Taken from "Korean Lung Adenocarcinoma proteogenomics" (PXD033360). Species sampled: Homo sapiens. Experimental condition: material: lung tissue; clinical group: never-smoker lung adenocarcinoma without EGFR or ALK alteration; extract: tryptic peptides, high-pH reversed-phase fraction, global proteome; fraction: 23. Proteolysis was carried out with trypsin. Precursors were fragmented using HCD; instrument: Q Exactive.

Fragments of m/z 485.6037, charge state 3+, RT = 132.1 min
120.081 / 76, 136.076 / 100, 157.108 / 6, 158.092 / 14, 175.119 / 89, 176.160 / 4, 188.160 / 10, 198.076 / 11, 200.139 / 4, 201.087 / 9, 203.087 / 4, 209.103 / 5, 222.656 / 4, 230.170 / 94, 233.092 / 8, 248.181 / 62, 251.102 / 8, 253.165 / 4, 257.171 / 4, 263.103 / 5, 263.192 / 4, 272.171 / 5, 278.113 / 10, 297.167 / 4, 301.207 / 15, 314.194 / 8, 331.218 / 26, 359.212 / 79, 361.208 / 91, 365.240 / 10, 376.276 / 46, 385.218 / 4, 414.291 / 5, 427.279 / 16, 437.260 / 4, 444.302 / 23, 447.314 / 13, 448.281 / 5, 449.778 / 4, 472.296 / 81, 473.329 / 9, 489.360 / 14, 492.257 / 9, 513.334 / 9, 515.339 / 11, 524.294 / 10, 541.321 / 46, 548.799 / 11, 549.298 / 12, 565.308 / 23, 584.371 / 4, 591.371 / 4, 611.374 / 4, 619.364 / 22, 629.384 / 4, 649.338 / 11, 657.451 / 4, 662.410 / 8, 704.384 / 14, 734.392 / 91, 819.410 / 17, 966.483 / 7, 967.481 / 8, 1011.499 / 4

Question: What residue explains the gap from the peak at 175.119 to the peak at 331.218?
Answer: The match is arginine (R): gap 156.099, residue mass 156.101.

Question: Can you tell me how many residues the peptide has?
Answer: Length: 9 residues.

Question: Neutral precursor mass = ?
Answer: Evaluating 3 × (m/z − 1.00728) gives 1453.789 Da.

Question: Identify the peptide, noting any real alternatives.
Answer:
- [TMT6plex]-ELFDYNLRR	99%

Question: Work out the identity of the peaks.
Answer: 120.08 is imm F, 136.08 is imm Y, 157.11 is y1-H2O, 158.09 is y1-NH3, 175.12 is y1, 222.66 is y3++, 230.17 is whole tag, 263.10 is internal FD, 278.11 is internal YN, 314.19 is y2-NH3, 331.22 is y2, 359.21 is b1, 361.21 is y5++, 427.28 is y3-NH3, 444.30 is y3, 472.30 is b2, 492.26 is y7++, 541.32 is y4-NH3, 548.80 is y8++, 549.30 is y8++ isotope, 591.37 is a3, 619.36 is b3, 704.38 is y5-NH3, 734.39 is b4, 819.41 is y6-NH3, 966.48 is y7-NH3, 1011.50 is b6

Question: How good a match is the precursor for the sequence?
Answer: By calculation the m/z is 485.6033, which means an error of +0.8 ppm.

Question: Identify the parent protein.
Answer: E3 ubiquitin-protein ligase UBR4 (UBR4, Q5T4S7), residues 3908 to 3916.